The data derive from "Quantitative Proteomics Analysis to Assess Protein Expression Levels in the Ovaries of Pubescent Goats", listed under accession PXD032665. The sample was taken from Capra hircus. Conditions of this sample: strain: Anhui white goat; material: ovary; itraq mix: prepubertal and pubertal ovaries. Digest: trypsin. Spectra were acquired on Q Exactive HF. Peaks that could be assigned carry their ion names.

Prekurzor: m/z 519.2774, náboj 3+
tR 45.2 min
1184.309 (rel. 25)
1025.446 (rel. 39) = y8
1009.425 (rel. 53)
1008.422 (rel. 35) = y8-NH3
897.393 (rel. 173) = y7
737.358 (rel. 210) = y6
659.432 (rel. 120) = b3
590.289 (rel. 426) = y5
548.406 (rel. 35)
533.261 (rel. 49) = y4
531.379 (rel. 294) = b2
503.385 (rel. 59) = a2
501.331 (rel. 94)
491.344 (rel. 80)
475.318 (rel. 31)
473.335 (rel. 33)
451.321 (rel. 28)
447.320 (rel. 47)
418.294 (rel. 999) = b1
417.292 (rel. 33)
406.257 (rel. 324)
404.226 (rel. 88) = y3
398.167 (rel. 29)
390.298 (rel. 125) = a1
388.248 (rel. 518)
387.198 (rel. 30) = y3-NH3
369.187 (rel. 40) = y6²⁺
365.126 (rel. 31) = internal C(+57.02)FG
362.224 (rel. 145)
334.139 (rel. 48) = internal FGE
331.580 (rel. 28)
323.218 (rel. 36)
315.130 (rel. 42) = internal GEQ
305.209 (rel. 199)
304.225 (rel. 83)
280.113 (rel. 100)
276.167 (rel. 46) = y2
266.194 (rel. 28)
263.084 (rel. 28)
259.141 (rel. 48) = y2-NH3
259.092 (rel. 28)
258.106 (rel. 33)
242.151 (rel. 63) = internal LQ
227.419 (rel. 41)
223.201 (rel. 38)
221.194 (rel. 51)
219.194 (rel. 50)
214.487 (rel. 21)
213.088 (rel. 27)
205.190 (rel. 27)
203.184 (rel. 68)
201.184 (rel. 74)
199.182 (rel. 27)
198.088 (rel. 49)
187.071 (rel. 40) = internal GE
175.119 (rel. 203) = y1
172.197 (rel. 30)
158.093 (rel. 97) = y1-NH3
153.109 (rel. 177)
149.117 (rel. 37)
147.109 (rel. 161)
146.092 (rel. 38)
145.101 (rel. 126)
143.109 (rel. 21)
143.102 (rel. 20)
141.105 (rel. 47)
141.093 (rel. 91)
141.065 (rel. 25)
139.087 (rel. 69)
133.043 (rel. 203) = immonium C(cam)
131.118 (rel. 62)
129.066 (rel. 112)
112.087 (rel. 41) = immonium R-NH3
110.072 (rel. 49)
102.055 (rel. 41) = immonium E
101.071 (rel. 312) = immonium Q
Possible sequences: {"(+304.21)-LLQC(+57.02)FGEQTR": 0.99}
Formula: C60[13C]7H110N19[15N]O20S
Explained intensity: 52%
Bonds covered: 9 of 9
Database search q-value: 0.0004